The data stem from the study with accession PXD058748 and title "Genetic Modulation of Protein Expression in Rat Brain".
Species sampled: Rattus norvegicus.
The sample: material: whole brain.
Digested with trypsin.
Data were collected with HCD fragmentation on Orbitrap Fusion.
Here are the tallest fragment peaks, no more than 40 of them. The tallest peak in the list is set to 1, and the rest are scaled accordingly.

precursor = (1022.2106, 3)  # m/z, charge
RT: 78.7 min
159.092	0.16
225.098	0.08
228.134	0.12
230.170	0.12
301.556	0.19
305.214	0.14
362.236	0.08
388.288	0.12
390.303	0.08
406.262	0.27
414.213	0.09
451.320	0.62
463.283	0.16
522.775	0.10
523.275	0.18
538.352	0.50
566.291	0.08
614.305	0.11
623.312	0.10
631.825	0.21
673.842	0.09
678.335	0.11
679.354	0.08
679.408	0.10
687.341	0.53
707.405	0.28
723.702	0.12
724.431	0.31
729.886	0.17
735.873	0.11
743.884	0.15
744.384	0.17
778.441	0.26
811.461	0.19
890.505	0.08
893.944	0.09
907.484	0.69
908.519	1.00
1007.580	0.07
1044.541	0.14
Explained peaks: y1 451.320; y2 538.352; y3 724.431; y4 811.461; y5 908.519; y6 1007.580; b1 406.262; b2 463.283; b4 707.405; b5 778.441; b6 907.484; b7 1044.541; b7^2 522.775; b8^2 566.291; b9^2 623.312; b10^2 687.341; b11^2 743.884; b13^2 893.944; y5-H2O 890.505; b9-H2O^2 614.305; b10-H2O^2 678.335; a4 679.408; internal HS 225.098; internal NI 228.134; internal LWN 414.213; imm(W) 159.092; whole tag 305.214; b11^2 isotope 744.384
Possible peptides:
* (tmtpro)-TGPFAEHSNQLWNISAVPSWSK(tmtpro) (prob. 99%)
Chemical formula: C128[13C]14H212N32[15N]4O39
Bond coverage: 17 of 21
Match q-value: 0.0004
Protein: Serine/threonine-protein phosphatase 2A activator (Ptpa, A0ABK0L0P6)
Precursor neutral mass: 3063.610 Da
Order not fixed by the main ion series: P3-F4, W12-N13, I14-A16